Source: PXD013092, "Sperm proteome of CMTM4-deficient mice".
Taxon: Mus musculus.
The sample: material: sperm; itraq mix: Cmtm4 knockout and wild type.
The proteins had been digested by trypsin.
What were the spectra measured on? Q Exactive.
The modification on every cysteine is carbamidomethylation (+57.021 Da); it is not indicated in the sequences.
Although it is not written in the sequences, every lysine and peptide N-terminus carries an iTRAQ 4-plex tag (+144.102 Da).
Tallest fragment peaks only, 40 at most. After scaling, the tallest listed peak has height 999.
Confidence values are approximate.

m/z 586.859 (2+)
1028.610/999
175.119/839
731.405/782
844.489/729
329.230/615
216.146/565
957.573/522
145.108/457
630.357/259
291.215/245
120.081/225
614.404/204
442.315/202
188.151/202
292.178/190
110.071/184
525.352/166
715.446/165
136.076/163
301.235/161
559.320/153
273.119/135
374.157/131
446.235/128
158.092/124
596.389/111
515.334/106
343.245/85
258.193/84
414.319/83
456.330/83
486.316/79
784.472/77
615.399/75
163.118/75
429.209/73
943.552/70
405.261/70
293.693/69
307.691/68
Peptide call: AIITALGVDR (99%)
Calculated monoisotopic mass: 1171.7047 Da | Share of listed intensity explained: 67% | Backbone bonds with an ion: 7 of 9 | From protein: Stalled ribosome sensor GCN1 (Gcn1, E9PVA8) | Observed mass: 1171.703 Da
Fragment annotation:
  145.108 tag ion
  158.092 y1-NH3
  175.119 y1
  188.151 a1
  216.146 b1
  273.119 y2-NH3
  301.235 a2
  329.230 b2
  414.319 a3
  429.209 y4-NH3
  442.315 b3
  446.235 y4
  525.352 b4-H2O
  559.320 y5
  596.389 b5-H2O
  614.404 b5
  630.357 y6
  731.405 y7
  844.489 y8
  957.573 y9